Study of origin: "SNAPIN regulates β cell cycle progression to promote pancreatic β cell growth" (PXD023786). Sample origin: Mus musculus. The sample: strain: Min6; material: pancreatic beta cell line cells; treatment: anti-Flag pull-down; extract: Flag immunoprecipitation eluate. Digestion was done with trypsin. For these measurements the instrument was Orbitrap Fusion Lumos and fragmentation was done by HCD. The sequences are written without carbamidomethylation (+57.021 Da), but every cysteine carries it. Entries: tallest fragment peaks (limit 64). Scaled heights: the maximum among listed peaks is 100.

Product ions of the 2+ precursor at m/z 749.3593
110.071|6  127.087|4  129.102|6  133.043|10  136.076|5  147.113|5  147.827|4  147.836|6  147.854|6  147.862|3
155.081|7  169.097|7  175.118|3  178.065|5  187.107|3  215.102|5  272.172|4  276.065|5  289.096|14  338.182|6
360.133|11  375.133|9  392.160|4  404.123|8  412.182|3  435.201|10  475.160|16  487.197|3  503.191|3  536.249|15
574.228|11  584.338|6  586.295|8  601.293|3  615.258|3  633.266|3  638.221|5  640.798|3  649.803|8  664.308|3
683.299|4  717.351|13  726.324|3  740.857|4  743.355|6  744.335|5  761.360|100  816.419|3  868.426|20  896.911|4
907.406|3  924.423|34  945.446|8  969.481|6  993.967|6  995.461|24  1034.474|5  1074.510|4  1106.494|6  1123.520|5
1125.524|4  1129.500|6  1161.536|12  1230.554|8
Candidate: APVTCTPGQPGQER [highly likely]
Mods: only the fixed ones | Formula: C61H100N20O22S | Monoisotopic mass: 1496.7042 Da | Precursor error: -0.1 ppm | Share of listed intensity explained: 13% | Source protein: Mitochondrial ribosome-associated GTPase 2 (Mtg2, A2AFK4) | Protein positions: 201-214 | Residues the ladder does not order: A1-P2, P7-Q9, P10-E13
Peak labels:
mz,ion
133.04,imm(C(cam))
169.10,b2+
175.12,y1+
586.30,y5+
740.86,p-NH3++
868.43,y8+
969.48,y9+
1129.50,y10+
1230.55,y11+
Probable co-eluting peptide: VDCQAYPQTCQK, 2+, precursor 749.33. Ions: y1+ 147.11, b2+ 215.10, b3+ 375.13, y3+ 435.20, b4+ 503.19, y4+ 536.25, b5+ 574.23, y5+ 664.31, y6+ 761.36, y7+ 924.42, y8+ 995.46, y9+ 1123.52